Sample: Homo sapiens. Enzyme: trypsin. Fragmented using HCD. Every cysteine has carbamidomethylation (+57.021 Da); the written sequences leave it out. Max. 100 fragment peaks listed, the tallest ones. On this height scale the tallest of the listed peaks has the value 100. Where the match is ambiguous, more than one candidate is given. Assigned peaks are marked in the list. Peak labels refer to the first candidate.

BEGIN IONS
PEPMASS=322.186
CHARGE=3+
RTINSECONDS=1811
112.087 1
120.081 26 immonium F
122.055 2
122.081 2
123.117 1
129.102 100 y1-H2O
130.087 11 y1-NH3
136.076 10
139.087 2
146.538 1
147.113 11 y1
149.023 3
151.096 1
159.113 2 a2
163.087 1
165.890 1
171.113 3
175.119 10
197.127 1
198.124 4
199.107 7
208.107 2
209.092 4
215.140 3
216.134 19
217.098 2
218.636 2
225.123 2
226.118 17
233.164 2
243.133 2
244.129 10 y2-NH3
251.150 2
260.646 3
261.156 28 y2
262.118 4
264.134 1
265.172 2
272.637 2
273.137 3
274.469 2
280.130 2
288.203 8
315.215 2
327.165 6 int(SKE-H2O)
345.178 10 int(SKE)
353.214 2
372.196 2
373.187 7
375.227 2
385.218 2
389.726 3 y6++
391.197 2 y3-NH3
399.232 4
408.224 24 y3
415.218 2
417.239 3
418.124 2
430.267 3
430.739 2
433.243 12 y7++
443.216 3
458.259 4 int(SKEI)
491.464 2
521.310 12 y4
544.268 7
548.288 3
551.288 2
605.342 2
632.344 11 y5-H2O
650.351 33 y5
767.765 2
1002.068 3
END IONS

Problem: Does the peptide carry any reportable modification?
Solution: Modifications to report: none.

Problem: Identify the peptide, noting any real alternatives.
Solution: VSKEIFNK
Posterior probability: 99%
Runners-up: none

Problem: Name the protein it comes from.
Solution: Exosome complex component RRP46 (EXOSC5, Q9NQT4), residues 66 to 73.

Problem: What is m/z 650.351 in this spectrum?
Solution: The m/z 650.351 peak is y5, meaning the last 5 residues (EIFNK), charge 1+.

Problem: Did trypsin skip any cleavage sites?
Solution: 1 altogether: after K3.

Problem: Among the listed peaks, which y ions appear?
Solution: y1, y2, y3, y4, y5, y6 and y7.